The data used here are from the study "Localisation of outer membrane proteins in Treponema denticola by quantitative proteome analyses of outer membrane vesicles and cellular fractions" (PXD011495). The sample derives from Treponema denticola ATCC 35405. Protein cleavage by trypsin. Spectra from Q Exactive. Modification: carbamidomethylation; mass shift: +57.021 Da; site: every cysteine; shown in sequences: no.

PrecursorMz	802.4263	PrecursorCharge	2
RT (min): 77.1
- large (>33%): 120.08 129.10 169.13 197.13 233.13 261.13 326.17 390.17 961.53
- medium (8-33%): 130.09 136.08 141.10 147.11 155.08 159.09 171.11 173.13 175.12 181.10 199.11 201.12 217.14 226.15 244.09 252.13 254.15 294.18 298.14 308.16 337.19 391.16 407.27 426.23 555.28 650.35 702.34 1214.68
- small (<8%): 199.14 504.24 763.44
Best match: M(ox)LEPGVPTINEFLK
Assignment confidence: 0.98
Close rivals: none
PTMs: oxidation on M1; Calculated mass: 1602.8327 Da; Precursor error: +3.3 ppm; Intensity explained: 78%; Cleavages seen: 7 of 13; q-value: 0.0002; Source protein: Peptidase, M24 family protein (TDE_1482, Q73MM6); Organism: Treponema denticola; Order taken from the database: M1-L2, P4-V6, P7-T8, N10-E11, F12-L13
Peak annotations:
- imm F, 120.08
- y1-H2O+, 129.10
- y1-NH3+, 130.09
- y1+, 147.11
- int(PG), 155.08
- int(PT-CO), 171.11
- int(PT-H2O), 181.10
- b2-CH4SO+, 197.13
- int(PT), 199.11
- a2+, 233.13
- int(NE), 244.09
- int(PGV), 254.15
- b2+, 261.13
- b3-CH4SO+, 326.17
- b3+, 390.17
- int(NEF), 391.16
- y3+, 407.27
- int(PTIN), 426.23
- int(INEF), 504.24
- int(PTINE), 555.28
- y5+, 650.35
- int(PTINEF), 702.34
- y6+, 763.44
- y8+, 961.53
- y11+, 1214.68